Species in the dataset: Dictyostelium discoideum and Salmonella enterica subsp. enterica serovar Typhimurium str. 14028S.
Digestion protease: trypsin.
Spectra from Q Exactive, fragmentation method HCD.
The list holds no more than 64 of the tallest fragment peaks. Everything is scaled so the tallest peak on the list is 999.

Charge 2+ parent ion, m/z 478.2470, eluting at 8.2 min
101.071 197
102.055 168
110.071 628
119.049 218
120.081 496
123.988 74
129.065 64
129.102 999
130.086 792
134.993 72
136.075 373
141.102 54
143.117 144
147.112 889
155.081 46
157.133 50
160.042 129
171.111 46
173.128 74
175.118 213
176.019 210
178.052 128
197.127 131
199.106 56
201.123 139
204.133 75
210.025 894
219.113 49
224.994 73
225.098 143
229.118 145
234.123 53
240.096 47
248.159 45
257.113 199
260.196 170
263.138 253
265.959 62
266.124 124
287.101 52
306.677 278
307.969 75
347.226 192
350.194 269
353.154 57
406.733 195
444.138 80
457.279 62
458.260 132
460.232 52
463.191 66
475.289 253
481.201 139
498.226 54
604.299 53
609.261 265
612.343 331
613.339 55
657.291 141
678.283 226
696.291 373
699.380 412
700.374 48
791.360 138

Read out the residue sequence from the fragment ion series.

Precursor at m/z 478.2470 and 2+, hence neutral mass 954.479 Da.

We read the y series from the C-terminus, starting from water plus a proton (19.018):
y1 147.112: +128.094 = K
y2 260.196: +113.084 = L/I
y3 347.226: +87.030 = S
y4 475.289: +128.063 = Q
y5 612.343: +137.054 = H
y6 699.380: +87.037 = S
Whole peptide (MH+) minus the last y ion: 256.11 = possibly Q + Q

b ladder (N-terminus first), start = proton (1.007):
b2 257.113: +256.106 = possibly Q + Q
b4 481.201: +224.088 = tentatively H + S, order unknown
b5 609.261: +128.060 = Q
b6 696.291: +87.030 = S
From the final b ion to the whole peptide (MH+ minus water): 241.19 = tentatively K + L/I, order unknown

These singly charged ions give only part of the sequence: <256.106>SHQSLK. Leu and Ile weigh the same, so both are written L.

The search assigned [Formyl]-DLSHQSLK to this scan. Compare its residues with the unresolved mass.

256.106 = [Formyl]-DL (calculated 256.106)
Its calculated mass is 954.477 Da, and the precursor gives 954.479.

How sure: fairly confident
Peak assignments:
101.071,immonium Q
110.071,immonium H
129.102,y1-H2O
130.086,y1-NH3
147.112,y1
173.128,int(LS-CO)
201.123,int(LS)
225.098,int(SH)
229.118,a2
257.113,b2
260.196,y2
266.124,int(HQ)
306.677,y5^2
347.226,y3
350.194,y6^2
353.154,int(SHQ)
406.733,y7^2
457.279,y4-H2O
458.260,y4-NH3
463.191,b4-H2O
475.289,y4
481.201,b4
609.261,b5
612.343,y5
678.283,b6-H2O
696.291,b6
699.380,y6
791.360,b7-H2O